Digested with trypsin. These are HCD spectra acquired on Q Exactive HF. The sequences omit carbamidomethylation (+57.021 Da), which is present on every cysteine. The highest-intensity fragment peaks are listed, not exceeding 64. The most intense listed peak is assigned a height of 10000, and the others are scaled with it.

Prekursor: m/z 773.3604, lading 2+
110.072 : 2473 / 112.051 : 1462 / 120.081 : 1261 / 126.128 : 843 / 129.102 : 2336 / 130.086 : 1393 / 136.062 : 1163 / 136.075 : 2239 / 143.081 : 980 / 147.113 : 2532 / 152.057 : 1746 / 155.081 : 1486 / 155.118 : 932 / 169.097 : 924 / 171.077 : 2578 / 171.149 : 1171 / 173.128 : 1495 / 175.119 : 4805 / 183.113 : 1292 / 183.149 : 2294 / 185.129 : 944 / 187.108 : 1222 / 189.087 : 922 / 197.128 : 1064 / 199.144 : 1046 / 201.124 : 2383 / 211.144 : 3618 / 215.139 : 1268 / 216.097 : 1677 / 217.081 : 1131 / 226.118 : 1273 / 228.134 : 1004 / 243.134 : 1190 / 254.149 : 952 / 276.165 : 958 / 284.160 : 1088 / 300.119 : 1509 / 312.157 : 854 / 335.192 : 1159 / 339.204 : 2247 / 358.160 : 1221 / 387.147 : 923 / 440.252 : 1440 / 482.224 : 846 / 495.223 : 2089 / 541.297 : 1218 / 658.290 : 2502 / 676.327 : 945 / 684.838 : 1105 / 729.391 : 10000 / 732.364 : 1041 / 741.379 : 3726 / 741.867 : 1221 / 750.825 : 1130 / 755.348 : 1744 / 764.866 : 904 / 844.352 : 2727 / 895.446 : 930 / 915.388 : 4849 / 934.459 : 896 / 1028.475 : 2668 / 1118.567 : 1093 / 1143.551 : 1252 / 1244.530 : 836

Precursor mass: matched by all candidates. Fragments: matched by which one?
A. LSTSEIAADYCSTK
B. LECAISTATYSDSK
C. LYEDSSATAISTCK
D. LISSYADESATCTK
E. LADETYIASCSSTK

Result: A, LSTSEIAADYCSTK.

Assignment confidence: 99%
Annotated peaks:
y1-H2O	129.102
y1-NH3	130.086
Y immonium	136.075
y1	147.113
a2	173.128
b2-H2O	183.113
b2	201.124
b3-H2O	284.160
y3	335.192
y4	495.223
y5	658.290
y7	844.352
y8	915.388
y9	1028.475